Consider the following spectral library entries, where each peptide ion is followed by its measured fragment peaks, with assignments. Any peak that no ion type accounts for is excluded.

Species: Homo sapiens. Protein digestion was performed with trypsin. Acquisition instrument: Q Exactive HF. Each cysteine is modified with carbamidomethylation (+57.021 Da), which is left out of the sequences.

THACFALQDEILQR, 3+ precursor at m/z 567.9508
- 175.118 (100) y1
- 239.113 (44) b2
- 303.177 (29) y2
- 310.151 (38) b3
- 416.262 (73) y3
- 470.181 (52) b4
- 529.351 (66) y4
- 658.392 (61) y5
- 688.279 (97) b6
- 773.413 (89) y6
- 801.363 (24) b7
- 884.450 (44) y7-NH3
- 901.461 (28) y7
Estimated confidence: 0.99

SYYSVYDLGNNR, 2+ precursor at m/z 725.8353
- 175.120 (36) y1
- 223.109 (100) a2
- 251.103 (56) b2
- 289.165 (10) y2
- 460.220 (25) y4
- 483.182 (19) b4-H2O
- 573.316 (61) y5
- 688.334 (25) y6
- 851.408 (54) y7
- 950.464 (20) y8
- 1037.511 (25) y9
Estimated confidence: 0.99